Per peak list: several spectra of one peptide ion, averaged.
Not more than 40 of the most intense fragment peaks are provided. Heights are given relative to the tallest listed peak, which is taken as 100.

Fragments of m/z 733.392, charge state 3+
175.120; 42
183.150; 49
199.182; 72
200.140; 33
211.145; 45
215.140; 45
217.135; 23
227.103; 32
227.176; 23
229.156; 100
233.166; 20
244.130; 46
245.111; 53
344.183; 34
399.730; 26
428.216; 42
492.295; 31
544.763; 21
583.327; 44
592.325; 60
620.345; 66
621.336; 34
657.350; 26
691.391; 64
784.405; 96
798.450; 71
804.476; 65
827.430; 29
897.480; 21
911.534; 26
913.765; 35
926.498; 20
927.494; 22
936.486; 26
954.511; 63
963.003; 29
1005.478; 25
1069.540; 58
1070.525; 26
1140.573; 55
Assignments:
| m/z | ion |
|---|---|
| 175.12 | y1 |
| 399.73 | b7(2+) |
| 492.30 | y4 |
| 621.34 | y5 |
| 784.41 | y6 |
| 798.45 | b7 |
| 897.48 | y7 |
| 911.53 | b8 |
| 936.49 | y8-H2O |
| 954.51 | y8 |
| 1069.54 | y9 |
| 1140.57 | y10 |
Best hit: RKVDALDLFADGIYELFGR [confident, 99%]
Modified residues: none | Theoretical neutral mass: 2197.1532 Da

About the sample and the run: The specimen is from Escherichia coli. Fragmentation mode: HCD.